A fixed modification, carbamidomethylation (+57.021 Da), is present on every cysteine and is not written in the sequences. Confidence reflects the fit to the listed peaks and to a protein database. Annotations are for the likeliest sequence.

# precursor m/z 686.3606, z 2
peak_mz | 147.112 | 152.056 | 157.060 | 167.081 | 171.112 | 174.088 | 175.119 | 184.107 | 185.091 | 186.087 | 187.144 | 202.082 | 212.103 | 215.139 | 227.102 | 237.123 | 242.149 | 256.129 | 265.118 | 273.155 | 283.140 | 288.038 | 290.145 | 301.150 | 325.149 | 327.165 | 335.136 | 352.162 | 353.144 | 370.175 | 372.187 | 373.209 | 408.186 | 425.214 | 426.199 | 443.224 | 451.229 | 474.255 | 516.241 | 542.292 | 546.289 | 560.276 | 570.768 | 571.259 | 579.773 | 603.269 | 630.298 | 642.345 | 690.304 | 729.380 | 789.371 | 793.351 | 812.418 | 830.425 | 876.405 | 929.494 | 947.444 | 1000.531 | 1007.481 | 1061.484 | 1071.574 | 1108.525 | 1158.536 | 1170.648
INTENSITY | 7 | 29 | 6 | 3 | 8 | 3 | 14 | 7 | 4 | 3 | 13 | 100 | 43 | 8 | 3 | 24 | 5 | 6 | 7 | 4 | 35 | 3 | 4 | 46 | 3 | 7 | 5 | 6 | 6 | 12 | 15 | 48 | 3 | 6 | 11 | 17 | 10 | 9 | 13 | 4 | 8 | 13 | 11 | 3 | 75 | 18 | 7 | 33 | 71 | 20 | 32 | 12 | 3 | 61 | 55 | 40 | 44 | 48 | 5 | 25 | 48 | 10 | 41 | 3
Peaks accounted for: 147.112 y(1) | 373.209 y(3) | 474.255 y(4) | 642.345 y(6) | 729.380 y(7) | 830.425 y(8) | 929.494 y(9) | 1000.531 y(10) | 1071.574 y(11) | 202.082 b(2) | 301.150 b(3) | 372.187 b(4) | 443.224 b(5) | 542.292 b(6) | 812.418 y(8)-H2O | 283.140 b(3)-H2O | 425.214 b(5)-H2O | 426.199 b(5)-NH3 | 174.088 a(2) | 273.155 a(3) | 167.081 internal SP-H2O | 171.112 internal VA | 185.091 internal SP | 227.102 internal PE | 242.149 internal VAA | 256.129 internal SPA
What it could be: {"SNVAAVTSPATPEK": "99%"}
Formula: C58H98N16O22
Calculated monoisotopic mass: 1370.7042 Da
Bond coverage: 10 of 13
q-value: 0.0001
Source protein: Small-subunit processome Utp12 domain-containing protein (CELE_T10B5.3, O76407)
Species: Caenorhabditis elegans
Measured neutral mass: 1370.707 Da

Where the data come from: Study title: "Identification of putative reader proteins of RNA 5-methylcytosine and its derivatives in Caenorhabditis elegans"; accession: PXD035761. Taxon: Caenorhabditis elegans. Sample conditions: material: whole worm lysate, RNA bait pulldown; time: gravid adult; medium: NGM plates with E. coli HB101. Proteolytic enzyme: trypsin. Acquisition instrument: Q Exactive. Charge deconvolution was applied to those fragments whose charge was readable.